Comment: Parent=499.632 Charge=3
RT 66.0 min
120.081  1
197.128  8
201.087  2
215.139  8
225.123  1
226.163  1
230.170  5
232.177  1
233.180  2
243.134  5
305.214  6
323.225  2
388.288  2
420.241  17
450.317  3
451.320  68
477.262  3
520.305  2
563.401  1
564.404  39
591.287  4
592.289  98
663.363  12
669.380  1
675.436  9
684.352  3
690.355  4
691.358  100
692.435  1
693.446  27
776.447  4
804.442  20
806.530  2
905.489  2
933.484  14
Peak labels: y1 = 451.320, y1^2 = 226.163, y2 = 564.404, y3 = 693.446, y4 = 806.530, b1 = 420.241, b2 = 477.262, b3 = 592.289, b4 = 691.358, b5 = 804.442, b6 = 933.484, y3-H2O = 675.436, a4 = 663.363, a5 = 776.447, a6 = 905.489, internal IE-CO = 215.139, internal IE-H2O = 225.123, internal IE = 243.134, intact tag = 305.214
ID: [TMTpro]-N[Deamidated]GDVIELK[TMTpro]
Estimated confidence: 99%
Formula: C54[13C]14H115N11[15N]4O21 | Bonds covered: 7 of 7 | Protein match: Tyrosine-protein phosphatase non-receptor type 11 (Ptpn11, P41499) | Species: Rattus norvegicus | Observed mass: 1495.874 Da

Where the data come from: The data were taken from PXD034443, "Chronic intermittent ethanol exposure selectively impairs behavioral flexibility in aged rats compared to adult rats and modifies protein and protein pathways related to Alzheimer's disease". Taxon: Rattus norvegicus. The sample: material: hippocampus; time: young adult (8 weeks old at start); tmt mix: ethanol gavage and water gavage rats; fraction: 18. Protein digestion was performed with trypsin. The peptides were measured on Q Exactive HF.